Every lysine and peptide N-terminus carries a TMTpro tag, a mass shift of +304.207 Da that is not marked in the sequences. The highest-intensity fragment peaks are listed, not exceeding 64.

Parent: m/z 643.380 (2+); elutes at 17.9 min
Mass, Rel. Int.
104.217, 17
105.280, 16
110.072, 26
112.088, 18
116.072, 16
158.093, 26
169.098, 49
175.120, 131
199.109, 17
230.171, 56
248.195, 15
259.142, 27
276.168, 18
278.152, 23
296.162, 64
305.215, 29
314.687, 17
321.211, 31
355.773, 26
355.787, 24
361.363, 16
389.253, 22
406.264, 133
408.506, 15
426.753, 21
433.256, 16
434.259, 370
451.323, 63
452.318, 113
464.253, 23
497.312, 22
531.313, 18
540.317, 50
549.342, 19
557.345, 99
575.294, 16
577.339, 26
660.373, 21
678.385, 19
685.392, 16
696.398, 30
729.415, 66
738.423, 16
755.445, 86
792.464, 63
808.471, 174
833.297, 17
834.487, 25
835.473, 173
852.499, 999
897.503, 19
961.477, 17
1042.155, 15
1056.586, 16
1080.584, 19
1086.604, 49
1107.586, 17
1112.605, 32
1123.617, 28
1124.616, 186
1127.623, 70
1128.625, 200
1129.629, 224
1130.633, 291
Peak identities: 175.120: y1 +R; 276.168: y2 +T; 389.253: y3 +L; 557.345: y5 +PA; 755.445: y7 +PT; 852.499: y8 +P; 426.753: y8^2; 434.259: b1 +E; 531.313: b2 +P; 729.415: b4 +PT; 897.503: b6 +PA; 158.093: y1-17; 259.142: y2-17; 540.317: y5-17; 738.423: y7-17; 834.487: y8-18; 835.473: y8-17; 406.264: a1; 169.098: internal PA; 199.109: internal PT; 278.152: internal PPT-18; 296.162: internal PPT; 464.253: internal PPTPA; 577.339: internal PPTPAL; 112.088: R-17 immonium; 305.215: intact tag
Matches: {"EPPTPALTR": "very strong, 99%"}
Mods: only the fixed ones
Intensity explained: 56%
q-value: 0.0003
Organism: Mus musculus
Order not shown by the fragments: P3-T4, P5-A6

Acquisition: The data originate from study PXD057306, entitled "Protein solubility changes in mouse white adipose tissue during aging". Sample source (organism): Mus musculus. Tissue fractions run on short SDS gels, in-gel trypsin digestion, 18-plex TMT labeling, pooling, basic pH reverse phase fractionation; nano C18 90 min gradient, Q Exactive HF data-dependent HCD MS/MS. The sample: run type: fraction series; material: white adipose tissue; fraction: basic pH reverse phase fraction 19. Digestion was done with trypsin. Mass spectrometer: Q Exactive HF. Fragmentation method: HCD.